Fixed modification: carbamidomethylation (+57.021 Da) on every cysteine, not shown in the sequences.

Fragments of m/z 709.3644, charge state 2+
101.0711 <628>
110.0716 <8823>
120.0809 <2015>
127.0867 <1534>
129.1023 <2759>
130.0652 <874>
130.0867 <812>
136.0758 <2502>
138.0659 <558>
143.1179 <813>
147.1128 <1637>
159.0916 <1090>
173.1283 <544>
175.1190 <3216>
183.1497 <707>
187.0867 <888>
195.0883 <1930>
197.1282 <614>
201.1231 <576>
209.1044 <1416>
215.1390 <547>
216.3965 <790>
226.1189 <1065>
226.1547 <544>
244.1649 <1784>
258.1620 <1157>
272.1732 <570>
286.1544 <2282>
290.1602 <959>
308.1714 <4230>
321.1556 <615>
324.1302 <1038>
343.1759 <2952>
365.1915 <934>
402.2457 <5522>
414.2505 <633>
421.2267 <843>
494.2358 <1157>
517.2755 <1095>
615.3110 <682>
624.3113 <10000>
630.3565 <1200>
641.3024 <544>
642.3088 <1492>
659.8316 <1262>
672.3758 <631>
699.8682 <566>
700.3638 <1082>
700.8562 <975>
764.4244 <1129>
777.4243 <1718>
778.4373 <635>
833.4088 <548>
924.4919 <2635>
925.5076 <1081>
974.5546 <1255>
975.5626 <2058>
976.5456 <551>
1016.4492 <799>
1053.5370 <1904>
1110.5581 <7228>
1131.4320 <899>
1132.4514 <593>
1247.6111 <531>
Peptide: VAHGEFFIDGLGR
Estimated probability: 99%
Mods: none | Monoisotopic mass: 1416.7150 Da | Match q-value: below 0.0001 | Protein's organism: Mus musculus | Stretches of unproven order: G10-G12
Matched peaks: y11++ at 624.3113; imm. H at 110.0716; y10 at 1110.5581; y4 at 402.2457; b3 at 308.1714; y1 at 175.1190; y8 at 924.4919; imm. F at 120.0809; HG internal at 195.0883; y9 at 1053.5370; y7 at 777.4243; AH internal at 209.1044; y12++ at 659.8316; y6 at 630.3565; b5 at 494.2358; y5 at 517.2755; precursor-H2O++ at 700.3638; HGE internal at 324.1302; precursor-NH3++ at 700.8562; b3-H2O at 290.1602; b4 at 365.1915; a2 at 143.1179; y11-H2O++ at 615.3110; b6++ at 321.1556; b6 at 641.3024; y11 at 1247.6111

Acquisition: Sampled organism(s): Mus musculus. The enzyme used for digestion was trypsin. These are HCD spectra.